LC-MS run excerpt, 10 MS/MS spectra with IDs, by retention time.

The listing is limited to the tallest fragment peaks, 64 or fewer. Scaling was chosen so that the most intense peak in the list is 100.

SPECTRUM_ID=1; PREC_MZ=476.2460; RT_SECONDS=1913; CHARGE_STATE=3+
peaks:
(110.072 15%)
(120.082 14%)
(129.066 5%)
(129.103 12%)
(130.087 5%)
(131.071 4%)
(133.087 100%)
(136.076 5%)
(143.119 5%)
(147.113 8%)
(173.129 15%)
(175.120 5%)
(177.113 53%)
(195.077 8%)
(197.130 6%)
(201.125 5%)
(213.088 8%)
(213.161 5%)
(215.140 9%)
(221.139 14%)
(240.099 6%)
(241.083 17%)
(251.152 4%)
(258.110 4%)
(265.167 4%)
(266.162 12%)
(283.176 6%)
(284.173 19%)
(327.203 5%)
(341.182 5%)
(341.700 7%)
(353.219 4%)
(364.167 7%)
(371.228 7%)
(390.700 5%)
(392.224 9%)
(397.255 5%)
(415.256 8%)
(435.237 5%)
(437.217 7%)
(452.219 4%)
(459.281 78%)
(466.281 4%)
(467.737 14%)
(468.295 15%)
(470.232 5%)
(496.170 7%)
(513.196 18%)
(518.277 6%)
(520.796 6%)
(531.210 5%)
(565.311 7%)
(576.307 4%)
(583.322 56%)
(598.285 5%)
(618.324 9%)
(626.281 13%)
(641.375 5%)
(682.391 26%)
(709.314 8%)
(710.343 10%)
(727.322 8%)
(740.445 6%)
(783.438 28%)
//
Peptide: QEESGLTVDALHK
Reliability: 0.99
Calculated monoisotopic mass: 1425.7100 Da
Matched peaks: y5 (583.32) | y7 (783.44) | y6 (682.39) | y2 (284.17) | b5-H2O (513.20) | b2-NH3 (241.08) | imm H (110.07) | y4 (468.30) | b6-H2O (626.28) | y1-H2O (129.10) | y2-H2O (266.16) | y7²⁺ (392.22) | b7-H2O (727.32) | y1 (147.11) | y6²⁺ (341.70) | int. DALH (437.22) | y5-H2O (565.31) | int. GLTV (371.23) | y10²⁺ (520.80) | b2-H2O (240.10) | y3 (397.26) | y1-NH3 (130.09) | b5 (531.21) | b2 (258.11) | y11-H2O²⁺ (576.31)

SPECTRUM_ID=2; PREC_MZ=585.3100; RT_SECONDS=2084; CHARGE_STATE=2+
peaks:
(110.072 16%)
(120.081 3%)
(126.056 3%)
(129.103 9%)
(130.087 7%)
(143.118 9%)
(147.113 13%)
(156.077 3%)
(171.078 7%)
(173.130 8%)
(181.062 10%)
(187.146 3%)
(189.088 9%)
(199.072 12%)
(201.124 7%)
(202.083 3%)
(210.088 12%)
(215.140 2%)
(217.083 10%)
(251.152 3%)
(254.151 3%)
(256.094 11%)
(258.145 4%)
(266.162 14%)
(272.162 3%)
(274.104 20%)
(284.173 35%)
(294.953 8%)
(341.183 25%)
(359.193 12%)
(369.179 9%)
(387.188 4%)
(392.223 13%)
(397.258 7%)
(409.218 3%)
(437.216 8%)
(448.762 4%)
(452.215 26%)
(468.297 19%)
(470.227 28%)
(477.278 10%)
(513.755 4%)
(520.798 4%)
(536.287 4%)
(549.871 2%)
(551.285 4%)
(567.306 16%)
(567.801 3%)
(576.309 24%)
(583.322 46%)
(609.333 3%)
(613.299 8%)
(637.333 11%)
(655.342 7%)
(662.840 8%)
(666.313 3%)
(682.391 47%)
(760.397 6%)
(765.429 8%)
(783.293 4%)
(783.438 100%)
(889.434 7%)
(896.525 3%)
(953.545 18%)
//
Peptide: ESGLTVDALHK
Reliability: 0.90
Calculated monoisotopic mass: 1168.6088 Da
Matched peaks: y7 (783.44) | y6 (682.39) | y5 (583.32) | y2 (284.17) | b5-H2O (470.23) | p-H2O²⁺ (576.31) | b3 (274.10) | y4 (468.30) | y9 (953.55) | imm H (110.07) | y2-H2O (266.16) | y7²⁺ (392.22) | y1 (147.11) | a4 (359.19) | b2-H2O (199.07) | b3-H2O (256.09) | b2 (217.08) | y9²⁺ (477.28) | a2 (189.09) | b4-H2O (369.18) | y1-H2O (129.10) | int. TV-CO (173.13) | y7-H2O (765.43) | int. DALH (437.22) | int. TV (201.12) | y3 (397.26) | y1-NH3 (130.09) | int. SGL (258.15) | b4 (387.19) | y8²⁺ (448.76) | int. LH (251.15) | int. GLT (272.16) | int. GLT-H2O (254.15) | y8 (896.53) | int. LT-CO (187.15) | int. LT (215.14)

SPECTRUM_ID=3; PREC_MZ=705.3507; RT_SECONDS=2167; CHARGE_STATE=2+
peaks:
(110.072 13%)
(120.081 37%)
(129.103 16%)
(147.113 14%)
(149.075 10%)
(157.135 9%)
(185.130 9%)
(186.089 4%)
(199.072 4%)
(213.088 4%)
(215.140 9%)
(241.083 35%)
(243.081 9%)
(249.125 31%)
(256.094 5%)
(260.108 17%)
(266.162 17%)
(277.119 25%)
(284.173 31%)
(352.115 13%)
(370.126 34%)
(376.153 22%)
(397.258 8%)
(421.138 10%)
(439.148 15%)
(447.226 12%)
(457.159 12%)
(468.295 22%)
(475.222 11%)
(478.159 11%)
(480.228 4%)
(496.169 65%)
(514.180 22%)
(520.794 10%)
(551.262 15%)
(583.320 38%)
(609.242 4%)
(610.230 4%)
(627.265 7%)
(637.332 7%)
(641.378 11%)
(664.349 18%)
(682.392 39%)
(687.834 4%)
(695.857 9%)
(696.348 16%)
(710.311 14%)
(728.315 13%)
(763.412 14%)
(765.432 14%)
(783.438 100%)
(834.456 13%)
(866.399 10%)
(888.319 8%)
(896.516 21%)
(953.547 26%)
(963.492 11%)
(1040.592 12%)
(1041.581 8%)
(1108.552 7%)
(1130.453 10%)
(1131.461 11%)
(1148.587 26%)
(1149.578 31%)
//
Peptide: [Gln->pyro-Glu]-QEESGLTVDALHK
Reliability: 0.99
Calculated monoisotopic mass: 1408.6834 Da
Matched peaks: y7 (783.44) | b5-H2O (496.17) | y6 (682.39) | y5 (583.32) | b2 (241.08) | b3 (370.13) | y2 (284.17) | y9 (953.55) | b5 (514.18) | y4 (468.30) | y8 (896.52) | y2-H2O (266.16) | y1-H2O (129.10) | p-H2O²⁺ (696.35) | b4-H2O (439.15) | y7-H2O (765.43) | y1 (147.11) | b3-H2O (352.12) | imm H (110.07) | b7 (728.32) | b4 (457.16) | y10²⁺ (520.79) | int. AL-CO (157.14) | int. AL (185.13) | int. LT (215.14) | y3 (397.26) | b6 (627.27) | a2 (213.09)

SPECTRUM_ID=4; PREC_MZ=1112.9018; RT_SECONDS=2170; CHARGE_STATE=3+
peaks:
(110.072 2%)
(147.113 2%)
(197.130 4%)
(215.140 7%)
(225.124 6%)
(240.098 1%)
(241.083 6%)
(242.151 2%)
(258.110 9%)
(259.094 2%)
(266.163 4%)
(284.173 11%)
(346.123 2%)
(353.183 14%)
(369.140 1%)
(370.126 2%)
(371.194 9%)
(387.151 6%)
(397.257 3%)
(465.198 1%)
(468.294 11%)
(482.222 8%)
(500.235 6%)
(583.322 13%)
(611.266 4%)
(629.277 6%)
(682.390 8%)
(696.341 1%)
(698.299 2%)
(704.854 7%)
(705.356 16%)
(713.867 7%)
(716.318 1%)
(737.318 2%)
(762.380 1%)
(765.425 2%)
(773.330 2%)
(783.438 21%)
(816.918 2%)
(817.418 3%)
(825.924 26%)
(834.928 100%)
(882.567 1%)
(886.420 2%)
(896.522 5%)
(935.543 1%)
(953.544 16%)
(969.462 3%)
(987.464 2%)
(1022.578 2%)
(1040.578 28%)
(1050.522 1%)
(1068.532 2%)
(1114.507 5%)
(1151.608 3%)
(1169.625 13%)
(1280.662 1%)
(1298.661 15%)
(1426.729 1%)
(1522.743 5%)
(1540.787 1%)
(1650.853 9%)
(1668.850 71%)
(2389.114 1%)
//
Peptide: [Acetyl]-GKVQEGETIEDGARRELQEESGLTVDALHK
Reliability: 0.90
Calculated monoisotopic mass: 3335.6593 Da
Matched peaks: b15²⁺ (834.93) | b15 (1668.85) | y10 (1040.58) | b15-H2O²⁺ (825.92) | y7 (783.44) | y9 (953.54) | y13-NH3²⁺ (705.36) | y12 (1298.66) | int. ELQ-H2O (353.18) | y11 (1169.63) | y5 (583.32) | y2 (284.17) | y4 (468.29) | int. QE (258.11) | y15-H2O (1650.85) | int. ELQ (371.19) | y6 (682.39) | y13-H2O²⁺ (704.85) | int. TI (215.14) | y13²⁺ (713.87) | int. QEE (387.15) | int. EE-H2O (241.08) | int. ELQE (500.24) | y8 (896.52) | int. TI-H2O (197.13) | y2-H2O (266.16) | y11-H2O (1151.61) | y3 (397.26) | imm H (110.07) | int. LQ (242.15) | int. EE (259.09) | y7-H2O (765.43) | y1 (147.11) | int. EES (346.12) | y13 (1426.73) | y12-H2O (1280.66) | int. QE-H2O (240.10) | y9-H2O (935.54) | int. QEE-H2O (369.14)

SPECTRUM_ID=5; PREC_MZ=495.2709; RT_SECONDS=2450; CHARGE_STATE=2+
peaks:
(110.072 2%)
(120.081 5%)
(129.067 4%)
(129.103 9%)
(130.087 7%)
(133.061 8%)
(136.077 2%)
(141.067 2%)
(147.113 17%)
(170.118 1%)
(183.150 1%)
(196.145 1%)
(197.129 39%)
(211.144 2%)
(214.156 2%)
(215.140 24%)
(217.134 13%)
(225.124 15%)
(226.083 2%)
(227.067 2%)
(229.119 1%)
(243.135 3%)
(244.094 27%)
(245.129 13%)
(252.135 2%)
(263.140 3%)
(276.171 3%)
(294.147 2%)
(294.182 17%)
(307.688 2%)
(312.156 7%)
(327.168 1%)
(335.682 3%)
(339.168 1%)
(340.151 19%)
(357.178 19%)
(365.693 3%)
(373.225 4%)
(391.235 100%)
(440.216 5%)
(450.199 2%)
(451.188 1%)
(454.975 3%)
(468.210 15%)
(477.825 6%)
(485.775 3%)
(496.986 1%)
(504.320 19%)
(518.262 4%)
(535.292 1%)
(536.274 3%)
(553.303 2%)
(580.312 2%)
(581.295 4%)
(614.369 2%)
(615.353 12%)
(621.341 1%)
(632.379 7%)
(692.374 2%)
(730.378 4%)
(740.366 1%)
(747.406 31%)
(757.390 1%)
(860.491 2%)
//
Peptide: Q[Deamidated]LDQIPFK
Reliability: 0.95
Calculated monoisotopic mass: 988.5229 Da
Matched peaks: y3 (391.24) | y6 (747.41) | int. DQ (244.09) | a2 (215.14) | y4 (504.32) | b3-H2O (340.15) | int. LDQ (357.18) | y1 (147.11) | y2 (294.18) | b2-H2O (225.12) | b4-H2O (468.21) | int. PF (245.13) | int. PF-CO (217.13) | y5-NH3 (615.35) | y1-H2O (129.10) | y1-NH3 (130.09) | y5 (632.38) | imm F (120.08) | y6-NH3 (730.38) | b5-H2O (581.30) | y3-H2O (373.23) | y6-NH3²⁺ (365.69) | y2-H2O (276.17) | b2 (243.14) | int. IP (211.14) | y7 (860.49) | int. IP-CO (183.15) | int. LD (229.12)

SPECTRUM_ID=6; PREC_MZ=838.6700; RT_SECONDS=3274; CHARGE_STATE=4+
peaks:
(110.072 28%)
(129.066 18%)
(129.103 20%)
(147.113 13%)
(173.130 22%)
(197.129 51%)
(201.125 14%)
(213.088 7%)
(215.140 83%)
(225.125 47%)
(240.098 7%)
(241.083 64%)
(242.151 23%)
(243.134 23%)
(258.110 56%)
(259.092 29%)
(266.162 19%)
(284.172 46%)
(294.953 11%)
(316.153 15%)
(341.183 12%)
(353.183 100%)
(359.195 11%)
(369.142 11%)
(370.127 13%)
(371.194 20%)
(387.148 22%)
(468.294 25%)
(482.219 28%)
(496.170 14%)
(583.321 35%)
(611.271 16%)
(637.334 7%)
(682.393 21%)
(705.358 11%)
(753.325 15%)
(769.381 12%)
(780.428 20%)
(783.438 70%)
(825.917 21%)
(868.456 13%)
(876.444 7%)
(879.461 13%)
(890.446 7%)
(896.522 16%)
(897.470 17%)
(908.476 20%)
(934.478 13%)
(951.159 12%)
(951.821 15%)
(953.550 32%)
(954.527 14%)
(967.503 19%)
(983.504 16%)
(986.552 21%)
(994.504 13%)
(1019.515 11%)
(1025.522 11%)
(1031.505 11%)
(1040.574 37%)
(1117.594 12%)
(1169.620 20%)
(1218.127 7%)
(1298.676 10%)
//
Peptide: GGKVQEGETIEDGARRELQEESGLTVDALHK
Reliability: 0.90
Calculated monoisotopic mass: 3350.6702 Da
Matched peaks: int. ELQ-H2O (353.18) | y7 (783.44) | y2 (284.17) | y10 (1040.57) | y5 (583.32) | y9 (953.55) | imm H (110.07) | y4 (468.29) | y6 (682.39) | y15-H2O²⁺ (825.92) | y1-H2O (129.10) | int. ELQ (371.19) | y11 (1169.62) | y2-H2O (266.16) | y8 (896.52) | int. TVD (316.15) | y1 (147.11) | y13-NH3²⁺ (705.36) | int. SGLT (359.20) | y12 (1298.68)

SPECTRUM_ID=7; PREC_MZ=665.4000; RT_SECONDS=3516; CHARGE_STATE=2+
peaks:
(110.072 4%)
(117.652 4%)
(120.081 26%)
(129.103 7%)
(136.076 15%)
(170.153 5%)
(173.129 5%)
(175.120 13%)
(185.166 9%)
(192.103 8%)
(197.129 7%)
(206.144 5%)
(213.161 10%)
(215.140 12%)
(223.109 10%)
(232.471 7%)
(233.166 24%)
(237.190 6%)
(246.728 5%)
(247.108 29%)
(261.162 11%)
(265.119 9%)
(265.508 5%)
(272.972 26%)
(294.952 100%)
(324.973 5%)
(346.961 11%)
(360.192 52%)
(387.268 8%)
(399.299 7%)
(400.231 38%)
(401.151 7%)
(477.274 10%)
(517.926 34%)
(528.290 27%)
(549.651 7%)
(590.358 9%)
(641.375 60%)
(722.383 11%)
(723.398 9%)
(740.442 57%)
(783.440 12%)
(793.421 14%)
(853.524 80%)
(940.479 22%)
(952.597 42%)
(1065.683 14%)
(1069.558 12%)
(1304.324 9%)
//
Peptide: YTLVLVLQPQR
Reliability: 0.99
Calculated monoisotopic mass: 1328.7816 Da
Matched peaks: y7 (853.52) | y5 (641.38) | y6 (740.44) | b3-H2O (360.19) | y8 (952.60) | y3 (400.23) | b2-H2O (247.11) | y4 (528.29) | imm Y (136.08) | y9 (1065.68) | y1 (175.12) | int. TL (215.14) | b4 (477.27) | int. LV (213.16) | b2 (265.12) | b5 (590.36) | int. LV-CO (185.17) | int. TL-H2O (197.13)

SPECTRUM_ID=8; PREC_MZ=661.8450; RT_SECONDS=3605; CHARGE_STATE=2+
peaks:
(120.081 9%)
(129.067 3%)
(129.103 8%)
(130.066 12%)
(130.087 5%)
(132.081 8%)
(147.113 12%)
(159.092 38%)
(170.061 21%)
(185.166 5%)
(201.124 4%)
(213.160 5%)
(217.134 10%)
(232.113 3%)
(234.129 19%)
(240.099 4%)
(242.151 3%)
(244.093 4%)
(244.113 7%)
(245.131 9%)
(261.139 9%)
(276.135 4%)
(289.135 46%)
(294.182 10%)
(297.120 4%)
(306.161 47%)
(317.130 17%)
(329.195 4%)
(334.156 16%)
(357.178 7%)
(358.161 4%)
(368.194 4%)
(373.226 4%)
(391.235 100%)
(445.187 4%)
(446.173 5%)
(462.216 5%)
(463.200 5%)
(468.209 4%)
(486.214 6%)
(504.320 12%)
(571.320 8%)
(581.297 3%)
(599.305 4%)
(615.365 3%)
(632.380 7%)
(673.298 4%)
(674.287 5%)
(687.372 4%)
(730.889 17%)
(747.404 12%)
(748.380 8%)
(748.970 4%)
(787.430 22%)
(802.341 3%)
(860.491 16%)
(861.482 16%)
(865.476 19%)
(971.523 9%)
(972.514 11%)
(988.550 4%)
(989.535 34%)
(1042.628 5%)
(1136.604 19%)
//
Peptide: WFQ[Deamidated]LDQIPFK
Reliability: 0.99
Calculated monoisotopic mass: 1321.6707 Da
Matched peaks: y3 (391.24) | a2 (306.16) | imm W (159.09) | y8 (989.54) | y9 (1136.60) | y7 (860.49) | b2 (334.16) | y1 (147.11) | y4 (504.32) | y6 (747.40) | y8-NH3 (972.51) | y2 (294.18) | int. PF-CO (217.13) | int. PF (245.13) | imm F (120.08) | y8-H2O (971.52) | y1-H2O (129.10) | int. LDQ (357.18) | y5 (632.38) | y1-NH3 (130.09) | b5-NH3 (674.29) | b3-NH3 (446.17) | b3 (463.20) | y3-H2O (373.23) | int. DQ (244.09) | b5-H2O (673.30) | int. Q[Deamidated]LD (358.16) | b3-H2O (445.19) | b6-NH3 (802.34) | int. QI (242.15)

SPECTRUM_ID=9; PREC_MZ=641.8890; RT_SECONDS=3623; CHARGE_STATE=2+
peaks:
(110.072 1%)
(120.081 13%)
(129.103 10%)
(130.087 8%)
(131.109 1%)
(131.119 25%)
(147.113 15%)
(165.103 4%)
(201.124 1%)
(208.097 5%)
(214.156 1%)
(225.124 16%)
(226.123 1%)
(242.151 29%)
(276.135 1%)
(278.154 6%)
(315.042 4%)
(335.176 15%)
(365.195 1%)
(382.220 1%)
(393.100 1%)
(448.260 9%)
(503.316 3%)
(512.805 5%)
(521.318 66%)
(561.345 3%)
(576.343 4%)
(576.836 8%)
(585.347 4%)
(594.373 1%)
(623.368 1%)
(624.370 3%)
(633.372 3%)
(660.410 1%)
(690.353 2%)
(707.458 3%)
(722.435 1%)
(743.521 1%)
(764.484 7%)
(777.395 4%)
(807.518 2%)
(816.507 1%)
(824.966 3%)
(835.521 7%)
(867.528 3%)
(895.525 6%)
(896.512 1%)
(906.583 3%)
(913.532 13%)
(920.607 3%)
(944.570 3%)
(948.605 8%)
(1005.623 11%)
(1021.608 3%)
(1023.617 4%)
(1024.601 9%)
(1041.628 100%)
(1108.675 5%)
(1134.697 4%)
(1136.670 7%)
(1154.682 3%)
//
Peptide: LQPQRVLLGMK
Reliability: 0.99
Calculated monoisotopic mass: 1281.7591 Da
Matched peaks: y9 (1041.63) | y9²⁺ (521.32) | b2 (242.15) | b2-NH3 (225.12) | y1 (147.11) | y3 (335.18) | b9 (1005.62) | y1-H2O (129.10) | y9-NH3 (1024.60) | y4 (448.26) | b8 (948.61) | y1-NH3 (130.09) | y10-NH3²⁺ (576.84) | b7 (835.52) | b10 (1136.67) | y2 (278.15) | a10 (1108.68) | y9-NH3²⁺ (512.81) | y10²⁺ (585.35) | b9²⁺ (503.32) | a8 (920.61) | int. PQRVLL (707.46) | p-NH3²⁺ (633.37) | y8 (944.57) | y5 (561.35) | a7 (807.52) | int. PQRVL (594.37) | b6 (722.44) | y6 (660.41) | b5 (623.37) | int. PQR (382.22) | a2 (214.16) | y7 (816.51)

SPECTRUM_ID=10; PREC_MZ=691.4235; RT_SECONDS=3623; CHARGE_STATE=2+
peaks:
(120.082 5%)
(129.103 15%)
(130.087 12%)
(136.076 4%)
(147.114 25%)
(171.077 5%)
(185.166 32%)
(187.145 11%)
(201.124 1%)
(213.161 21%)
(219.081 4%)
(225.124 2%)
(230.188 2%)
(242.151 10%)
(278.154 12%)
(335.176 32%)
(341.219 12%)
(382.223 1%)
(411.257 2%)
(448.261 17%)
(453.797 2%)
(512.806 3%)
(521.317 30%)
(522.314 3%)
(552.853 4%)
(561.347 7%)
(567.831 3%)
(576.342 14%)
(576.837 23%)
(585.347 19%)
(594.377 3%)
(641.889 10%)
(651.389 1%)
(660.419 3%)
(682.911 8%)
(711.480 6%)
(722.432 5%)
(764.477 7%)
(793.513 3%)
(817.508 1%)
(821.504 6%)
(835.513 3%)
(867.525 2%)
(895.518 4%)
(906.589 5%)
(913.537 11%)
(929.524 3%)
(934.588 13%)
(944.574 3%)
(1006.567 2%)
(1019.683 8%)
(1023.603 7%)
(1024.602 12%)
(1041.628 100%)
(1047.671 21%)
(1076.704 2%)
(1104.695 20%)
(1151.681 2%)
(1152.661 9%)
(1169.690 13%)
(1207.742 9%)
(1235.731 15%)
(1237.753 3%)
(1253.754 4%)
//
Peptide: VLQPQRVLLGMK
Reliability: 0.99
Calculated monoisotopic mass: 1380.8275 Da
Matched peaks: y9 (1041.63) | a2 (185.17) | y3 (335.18) | y9²⁺ (521.32) | y1 (147.11) | y10-NH3²⁺ (576.84) | b9 (1047.67) | b2 (213.16) | b10 (1104.70) | y10²⁺ (585.35) | y4 (448.26) | b11 (1235.73) | y1-H2O (129.10) | b8 (934.59) | y10 (1169.69) | y9-NH3 (1024.60) | b3 (341.22) | y1-NH3 (130.09) | y2 (278.15) | y11²⁺ (641.89) | int. LQ (242.15) | a11 (1207.74) | y10-NH3 (1152.66) | a9 (1019.68) | p-NH3²⁺ (682.91) | y5 (561.35) | b7 (821.50) | a8 (906.59) | b6 (722.43) | b10²⁺ (552.85) | a7 (793.51) | y8 (944.57) | y9-NH3²⁺ (512.81) | y6 (660.42) | int. PQRVL (594.38) | a10 (1076.70) | b7²⁺ (411.26) | int. PQR (382.22)

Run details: Sampled organism(s): Homo sapiens. Acquired with HCD fragmentation.